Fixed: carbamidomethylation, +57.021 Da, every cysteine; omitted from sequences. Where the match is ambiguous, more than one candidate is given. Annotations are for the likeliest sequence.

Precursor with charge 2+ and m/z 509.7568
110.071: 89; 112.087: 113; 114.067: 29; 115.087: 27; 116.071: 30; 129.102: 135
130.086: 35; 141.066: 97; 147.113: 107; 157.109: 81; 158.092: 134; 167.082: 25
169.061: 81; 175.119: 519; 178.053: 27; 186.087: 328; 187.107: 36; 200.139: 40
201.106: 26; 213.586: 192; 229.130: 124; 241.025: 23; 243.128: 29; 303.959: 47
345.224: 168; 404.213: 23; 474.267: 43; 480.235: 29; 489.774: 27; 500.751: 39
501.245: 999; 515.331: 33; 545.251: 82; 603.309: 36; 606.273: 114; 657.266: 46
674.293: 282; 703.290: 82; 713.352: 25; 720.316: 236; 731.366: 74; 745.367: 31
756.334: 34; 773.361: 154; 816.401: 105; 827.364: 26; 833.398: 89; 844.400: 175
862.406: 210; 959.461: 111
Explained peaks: 175.12 (y1 +R); 345.22 (y3 +VA); 474.27 (y4 +E); 603.31 (y5 +E); 731.37 (y6 +Q); 862.41 (y7 +M); 545.25 (b4); 674.29 (b5 +E); 773.36 (b6 +V); 844.40 (b7 +A); 157.11 (y1-H2O); 158.09 (y1-NH3); 229.13 (y2-NH3); 713.35 (y6-H2O); 657.27 (b5-NH3); 756.33 (b6-NH3); 827.36 (b7-NH3); 745.37 (a6); 816.40 (a7); 500.75 (precursor-H2O 2+); 501.25 (precursor-NH3 2+); 112.09 (imm R-NH3)
Possible sequences:
#1 RMQEEVAR [high, 99%]
Calculated monoisotopic mass: 1017.5026 Da
Precursor mass error: -3.4 ppm
Bond coverage: 7 of 7
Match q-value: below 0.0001
Protein match: Plectin (Plec, Q9QXS1)
Residues: 1541-1548
Taxon: Mus musculus
Neutral mass: 1017.499 Da

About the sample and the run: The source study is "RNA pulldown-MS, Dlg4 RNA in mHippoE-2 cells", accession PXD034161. Sample species: Mus musculus. Conditions of this sample: strain: mHippoE-2; material: hippocampal cell line lysate; extract: RNA pulldown, streptavidin-agarose, biotin elution. Enzymatic digestion was performed using trypsin. These spectra were measured on Q Exactive HF.